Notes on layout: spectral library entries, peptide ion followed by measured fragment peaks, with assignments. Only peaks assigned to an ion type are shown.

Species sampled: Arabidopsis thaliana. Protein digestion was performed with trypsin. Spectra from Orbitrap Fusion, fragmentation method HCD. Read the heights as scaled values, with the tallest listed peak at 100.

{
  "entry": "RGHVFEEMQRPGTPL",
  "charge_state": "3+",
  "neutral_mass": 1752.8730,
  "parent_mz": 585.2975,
  "mzs": [120.081,229.155,285.167,299.165,351.189,363.690,428.208,450.258,635.813,726.375,754.368,763.371,855.419,1157.581],
  "intensities": [21.66,100.00,20.45,21.22,34.72,20.90,27.10,36.13,20.37,15.37,72.22,66.89,27.12,20.09],
  "ion": ["imm. F","y2","internal QR","b5²⁺","b3","b6²⁺","b7²⁺","b4","b10²⁺","b6","b13-H2O²⁺","b13²⁺","b7","y10"]
}
P(correct): 99%

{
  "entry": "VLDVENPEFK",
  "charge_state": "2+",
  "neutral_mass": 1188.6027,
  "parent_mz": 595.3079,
  "mzs": [86.096,129.102,130.086,147.113,185.165,187.108,199.107,201.123,212.104,213.160,215.102,227.103,229.118,244.092,276.172,294.182,328.187,341.145,343.160,344.145,374.171,405.218,423.228,457.229,458.188,502.266,520.276,617.292,634.318,745.357,746.341,763.361,862.428,959.442,960.429,977.454,1090.537],
  "intensities": [22.03,2.28,1.59,4.09,96.97,8.28,1.61,3.43,2.32,29.00,5.51,7.07,7.52,4.27,2.67,16.61,24.88,5.29,2.58,4.02,6.18,3.00,1.93,2.79,5.60,2.52,46.34,2.11,21.01,3.13,1.65,34.18,27.29,2.15,3.60,100.00,17.55],
  "ion": ["imm. L/I","y1-H2O","y1-NH3","y1","a2","internal DV-CO","internal PE-CO","internal LD-CO","internal NP","b2","internal DV","internal PE","internal LD","internal EN","y2-H2O","y2","b3","internal ENP","internal VEN","internal DVE","internal PEF","y3-H2O","y3","internal LDVE","internal DVEN","y4-H2O","y4","y5-NH3","y5","y6-H2O","y6-NH3","y6","y7","y8-H2O","y8-NH3","y8","y9"]
}
P(correct): 99%

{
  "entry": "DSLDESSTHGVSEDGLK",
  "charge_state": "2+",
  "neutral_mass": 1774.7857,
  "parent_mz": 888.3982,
  "mzs": [129.102,130.086,147.113,175.071,203.066,317.220,431.179,471.237,648.317,730.822,804.412,941.468,1129.553,1216.579,1345.601,1460.656],
  "intensities": [31.61,24.63,58.57,29.87,35.92,62.56,40.04,26.56,55.97,23.69,100.00,68.75,26.44,60.67,28.19,40.56],
  "ion": ["y1-H2O","y1-NH3","y1","a2","b2","y3","b4","y9²⁺","y6","y14²⁺","y8","y9","y11","y12","y13","y14"]
}
P(correct): 99%